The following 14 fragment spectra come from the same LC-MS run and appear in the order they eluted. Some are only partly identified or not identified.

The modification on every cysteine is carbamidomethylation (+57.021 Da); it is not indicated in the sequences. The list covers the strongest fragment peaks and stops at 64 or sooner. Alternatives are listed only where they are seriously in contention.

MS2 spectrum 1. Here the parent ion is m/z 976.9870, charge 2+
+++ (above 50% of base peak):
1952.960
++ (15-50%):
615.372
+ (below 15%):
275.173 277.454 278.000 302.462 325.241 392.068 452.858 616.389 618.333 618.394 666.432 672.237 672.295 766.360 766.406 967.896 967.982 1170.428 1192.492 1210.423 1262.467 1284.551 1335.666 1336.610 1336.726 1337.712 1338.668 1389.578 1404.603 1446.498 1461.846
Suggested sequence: TKREDTTENFISQQQK
Match confidence: low, 60%
Precursor neutral mass: 1951.959 Da
Peak labels: y2 275.173 | y5 618.333 | parent-H2O^2 967.982 | b11 1335.666 | parent 1952.960

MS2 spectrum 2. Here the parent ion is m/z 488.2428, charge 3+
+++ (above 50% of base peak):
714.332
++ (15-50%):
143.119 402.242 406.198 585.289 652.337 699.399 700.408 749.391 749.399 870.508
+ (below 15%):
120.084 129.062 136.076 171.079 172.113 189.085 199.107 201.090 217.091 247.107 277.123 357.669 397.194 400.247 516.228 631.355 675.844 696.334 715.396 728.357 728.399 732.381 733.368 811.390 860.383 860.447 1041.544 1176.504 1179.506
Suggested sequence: TPKEEEPYSNIR
Match confidence: fairly high, 90%
Molecular formula: C63H99N17O23
Precursor neutral mass: 1461.707 Da
Peak labels: imm(Y) 136.076 | b2 199.107 | b6^2 357.669 | b7-H2O^2 397.194 | y3 402.242 | b7^2 406.198 | int. KEEE 516.228 | b5 585.289 | y5 652.337 | b6-H2O 696.334 | b6 714.332 | y6-NH3 732.381 | y6 749.391 | b7 811.390

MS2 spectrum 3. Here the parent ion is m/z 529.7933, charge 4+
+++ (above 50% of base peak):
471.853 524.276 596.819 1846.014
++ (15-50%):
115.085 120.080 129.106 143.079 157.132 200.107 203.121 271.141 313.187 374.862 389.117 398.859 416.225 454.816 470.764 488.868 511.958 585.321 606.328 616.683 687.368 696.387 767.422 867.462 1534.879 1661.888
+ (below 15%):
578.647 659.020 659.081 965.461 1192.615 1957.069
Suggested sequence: AAQLAQAAAKPAGAYRPPHAR
Match confidence: fairly high, 90%
Molecular formula: C93H150N32O25
Precursor neutral mass: 2115.144 Da
Peak labels: a2 115.085 | b2 143.079 | b3 271.141 | int. AQL 313.187 | y15^3 511.958 | b18^3 578.647 | y11^2 596.819 | y13^2 696.387 | y15^2 767.422 | b18^2 867.462 | y11 1192.615 | y16 1661.888 | y18 1846.014 | y19-NH3 1957.069

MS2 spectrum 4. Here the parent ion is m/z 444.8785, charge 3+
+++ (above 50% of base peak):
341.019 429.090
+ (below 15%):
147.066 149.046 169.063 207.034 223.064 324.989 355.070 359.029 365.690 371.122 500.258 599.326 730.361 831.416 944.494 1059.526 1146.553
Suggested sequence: EGSDLTMVSHTR
Match confidence: fairly high, 90%
Molecular formula: C53H89N17O21S
Precursor neutral mass: 1331.614 Da
Peak labels: b2-H2O 169.063 | y6^2 365.690 | b4-H2O 371.122 | y4 500.258 | y5 599.326 | y6 730.361 | y7 831.416 | y8 944.494 | y9 1059.526 | y10 1146.553

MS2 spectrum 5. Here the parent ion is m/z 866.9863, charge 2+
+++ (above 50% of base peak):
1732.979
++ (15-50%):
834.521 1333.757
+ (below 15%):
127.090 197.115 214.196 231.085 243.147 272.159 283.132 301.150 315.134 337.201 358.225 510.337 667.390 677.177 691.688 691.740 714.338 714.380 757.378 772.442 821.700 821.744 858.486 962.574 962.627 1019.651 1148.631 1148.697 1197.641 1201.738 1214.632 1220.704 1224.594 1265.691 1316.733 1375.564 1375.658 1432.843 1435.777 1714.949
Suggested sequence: VNSVNAEGKPVQHLLK
Match confidence: fairly high, 90%
Molecular formula: C76H129N23O23
Precursor neutral mass: 1731.958 Da
Peak labels: b3 301.150 | int. NAE 315.134 | y4 510.337 | y12^2 667.390 | b7 714.338 | y7 834.521 | parent-NH3^2 858.486 | y8 962.627 | y9 1019.651 | y10 1148.697 | y12-NH3 1316.733 | y12 1333.757 | y13 1432.843 | parent 1732.979

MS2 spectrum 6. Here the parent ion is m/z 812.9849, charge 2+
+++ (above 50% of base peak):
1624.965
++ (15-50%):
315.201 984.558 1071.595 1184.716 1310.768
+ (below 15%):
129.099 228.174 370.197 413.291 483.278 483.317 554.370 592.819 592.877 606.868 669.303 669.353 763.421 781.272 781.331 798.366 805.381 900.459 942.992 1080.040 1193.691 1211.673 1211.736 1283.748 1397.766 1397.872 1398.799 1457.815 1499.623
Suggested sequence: VKNVLSGDSVVLVPAK
Match confidence: fairly high, 90%
Molecular formula: C73H129N19O22
Precursor neutral mass: 1623.955 Da
Peak labels: b2 228.174 | y3 315.201 | b5 554.370 | b9 900.459 | y10 984.558 | y11 1071.595 | b12-H2O 1193.691 | b12 1211.673 | y13 1283.748 | b13 1310.768 | y14 1397.766

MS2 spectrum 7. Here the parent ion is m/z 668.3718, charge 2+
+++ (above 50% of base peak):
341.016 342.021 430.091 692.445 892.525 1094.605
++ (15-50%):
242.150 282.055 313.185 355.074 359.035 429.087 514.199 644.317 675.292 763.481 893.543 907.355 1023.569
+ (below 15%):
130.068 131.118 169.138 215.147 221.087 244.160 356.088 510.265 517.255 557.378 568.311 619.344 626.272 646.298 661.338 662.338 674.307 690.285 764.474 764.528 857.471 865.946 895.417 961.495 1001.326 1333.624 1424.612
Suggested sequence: LQAMEAPPPILR
Match confidence: fairly high, 90%
Molecular formula: C60H102N16O16S
Precursor neutral mass: 1334.729 Da
Peak labels: b2 242.150 | b3 313.185 | y6 692.445 | y7 763.481 | y8 892.525 | y9 1023.569 | y10 1094.605

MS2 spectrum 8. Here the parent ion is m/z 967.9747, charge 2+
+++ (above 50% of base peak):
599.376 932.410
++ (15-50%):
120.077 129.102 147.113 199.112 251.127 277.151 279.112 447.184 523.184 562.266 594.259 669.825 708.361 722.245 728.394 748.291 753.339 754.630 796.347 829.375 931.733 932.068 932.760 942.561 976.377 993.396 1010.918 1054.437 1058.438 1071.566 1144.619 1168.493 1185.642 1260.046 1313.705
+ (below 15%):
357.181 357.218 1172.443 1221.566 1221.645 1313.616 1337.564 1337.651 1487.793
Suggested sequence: FMEDVQNETLEPEIIK
Match confidence: fairly high, 90%
Molecular formula: C85H135N19O30S
Precursor neutral mass: 1933.935 Da
Peak labels: y1-H2O 129.102 | y1 147.113 | b2 279.112 | b4 523.184 | y5 599.376 | y8 942.561 | b8-NH3 976.377 | b8 993.396 | y10 1185.642 | y11 1313.705

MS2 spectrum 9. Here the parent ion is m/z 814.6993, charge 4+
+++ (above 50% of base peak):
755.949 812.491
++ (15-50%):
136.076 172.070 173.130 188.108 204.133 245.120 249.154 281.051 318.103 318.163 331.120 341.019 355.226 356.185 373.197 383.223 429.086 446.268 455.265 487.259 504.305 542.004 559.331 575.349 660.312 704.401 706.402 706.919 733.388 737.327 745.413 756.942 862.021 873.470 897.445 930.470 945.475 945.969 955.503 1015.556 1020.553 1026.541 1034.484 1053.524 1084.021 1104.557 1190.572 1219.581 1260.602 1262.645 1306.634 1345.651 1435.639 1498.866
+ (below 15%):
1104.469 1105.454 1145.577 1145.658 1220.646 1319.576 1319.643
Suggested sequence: LRPVGAAAHTQLPVVLVVAGSDSSGGAGIEADLK
Match confidence: fairly high, 90%
Molecular formula: C142H239N41O46
Precursor neutral mass: 3254.768 Da
Peak labels: y4 446.268 | b15^3 504.305 | b16^3 542.004 | b14^2 706.402 | y7 745.413 | b15^2 755.949 | b16^2 812.491 | b17^2 862.021 | y9 873.470 | y12 1104.557 | y13 1219.581 | b26^2 1220.646 | y14 1306.634

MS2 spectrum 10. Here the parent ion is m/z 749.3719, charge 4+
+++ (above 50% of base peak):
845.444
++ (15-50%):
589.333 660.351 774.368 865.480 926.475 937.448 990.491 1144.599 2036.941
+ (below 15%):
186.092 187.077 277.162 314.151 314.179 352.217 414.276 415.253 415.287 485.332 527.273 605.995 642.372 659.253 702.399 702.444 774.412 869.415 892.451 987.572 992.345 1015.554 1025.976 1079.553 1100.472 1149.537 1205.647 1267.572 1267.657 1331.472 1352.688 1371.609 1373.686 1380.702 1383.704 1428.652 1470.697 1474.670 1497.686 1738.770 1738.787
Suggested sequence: AYGWHTIHIKEGDNDLEGIANAIEEAK
Match confidence: fairly high, 90%
Molecular formula: C132H200N36O44
Precursor neutral mass: 2993.458 Da
Peak labels: y5 589.333 | y7 774.412 | y8 845.444 | b15^2 869.415 | y10 1015.554 | b9 1079.553 | y11 1144.599 | y25^2 1380.702

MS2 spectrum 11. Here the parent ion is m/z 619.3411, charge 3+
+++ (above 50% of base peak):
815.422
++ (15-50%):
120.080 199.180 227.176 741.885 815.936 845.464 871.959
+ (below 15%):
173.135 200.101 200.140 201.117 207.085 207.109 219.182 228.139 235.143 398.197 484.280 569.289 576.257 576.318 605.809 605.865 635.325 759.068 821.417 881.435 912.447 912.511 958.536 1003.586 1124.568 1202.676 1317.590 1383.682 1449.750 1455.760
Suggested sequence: LLFVNSSHLPSEMILR
Match confidence: fairly high, 90%
Molecular formula: C84H138N22O23S
Precursor neutral mass: 1855.001 Da
Peak labels: imm(F) 120.080 | a2 199.180 | b2 227.176 | y11^2 635.325 | y13^2 741.885 | y14^2 815.422 | y7 845.464 | y15^2 871.959 | b8-NH3 881.435 | y8 958.536 | y12 1383.682

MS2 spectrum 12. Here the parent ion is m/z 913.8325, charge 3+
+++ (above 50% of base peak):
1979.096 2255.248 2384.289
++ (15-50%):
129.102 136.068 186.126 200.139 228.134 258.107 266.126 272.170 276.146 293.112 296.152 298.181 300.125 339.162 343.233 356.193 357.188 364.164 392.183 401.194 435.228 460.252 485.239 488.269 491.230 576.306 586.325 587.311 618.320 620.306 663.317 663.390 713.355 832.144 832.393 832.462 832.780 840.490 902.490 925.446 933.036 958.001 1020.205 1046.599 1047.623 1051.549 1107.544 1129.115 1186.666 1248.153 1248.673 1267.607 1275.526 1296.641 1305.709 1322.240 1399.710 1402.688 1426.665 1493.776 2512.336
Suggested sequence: NLQEYLNGQIIENVLQNEKRPVK
Match confidence: fairly high, 90%
Molecular formula: C120H199N35O38
Precursor neutral mass: 2738.476 Da
Peak labels: y1-H2O 129.102 | a2 200.139 | b2 228.134 | b3-NH3 339.162 | y3 343.233 | b3 356.193 | b4 485.239 | y14^2 840.490 | y16^2 933.036 | y18^2 1046.599 | y21-NH3^2 1248.153 | y17 1979.096 | y19 2255.248 | y20 2384.289 | y21 2512.336

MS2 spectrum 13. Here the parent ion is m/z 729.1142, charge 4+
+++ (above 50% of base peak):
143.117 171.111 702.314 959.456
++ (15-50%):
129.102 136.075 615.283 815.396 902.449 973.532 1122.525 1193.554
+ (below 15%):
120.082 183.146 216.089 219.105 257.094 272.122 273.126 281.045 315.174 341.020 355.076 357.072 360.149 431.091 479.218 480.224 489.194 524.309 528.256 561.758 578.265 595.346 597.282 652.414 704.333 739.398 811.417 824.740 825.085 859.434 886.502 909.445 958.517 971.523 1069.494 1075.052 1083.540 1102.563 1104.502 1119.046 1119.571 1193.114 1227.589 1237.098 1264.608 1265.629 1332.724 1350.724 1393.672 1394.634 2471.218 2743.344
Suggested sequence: AVGSQSFASYAKPLIEAAYGSLSSEHSR
Match confidence: high, 99%
Molecular formula: C128H197N35O43
Precursor neutral mass: 2912.428 Da
Peak labels: imm(F) 120.082 | imm(Y) 136.075 | a2 143.117 | b2 171.111 | int. EAA 272.122 | int. GSQS 360.149 | y9^2 480.224 | int. PLIEA 524.309 | y4 528.256 | y10^2 561.758 | int. PLIEAA 595.346 | y11^2 597.282 | y5 615.283 | y6 702.314 | y7 815.396 | y8 902.449 | y9 959.456 | b11 1069.494 | y20-NH3^2 1075.052 | y20^2 1083.540 | y10-H2O 1104.502 | y21^2 1119.046 | y10 1122.525 | y11 1193.554 | y23-NH3^2 1227.589 | y12 1264.608 | y23 2471.218 | y26 2743.344

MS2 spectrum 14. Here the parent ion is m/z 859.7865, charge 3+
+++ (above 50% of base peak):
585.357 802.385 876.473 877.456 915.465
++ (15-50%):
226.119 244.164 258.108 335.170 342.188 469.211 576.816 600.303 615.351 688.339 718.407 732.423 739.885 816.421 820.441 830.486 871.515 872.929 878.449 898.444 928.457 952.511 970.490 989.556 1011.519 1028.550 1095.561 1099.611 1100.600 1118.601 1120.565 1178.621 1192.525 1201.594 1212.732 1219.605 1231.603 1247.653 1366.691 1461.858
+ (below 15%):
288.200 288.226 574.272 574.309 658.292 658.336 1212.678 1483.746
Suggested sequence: AAGYTGPVVSVDTFIAIINNPGLCK
Match confidence: fairly high, 90%
Molecular formula: C116H185N29O35S
Precursor neutral mass: 2576.338 Da
Peak labels: y5 574.309 | y6 688.339 | y7 802.385 | b9 816.421 | y8-NH3 898.444 | y8 915.465 | y9-NH3 1011.519 | y9 1028.550 | y11 1212.678

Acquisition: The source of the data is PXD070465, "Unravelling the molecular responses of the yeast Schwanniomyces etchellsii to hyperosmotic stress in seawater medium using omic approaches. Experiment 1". Recorded for this sample: organism: Schwanniomyces etchellsii; strain: CECT 11406; material: yeast cells. The protein sample was treated with trypsin for digestion. The data come from TripleTOF 6600+.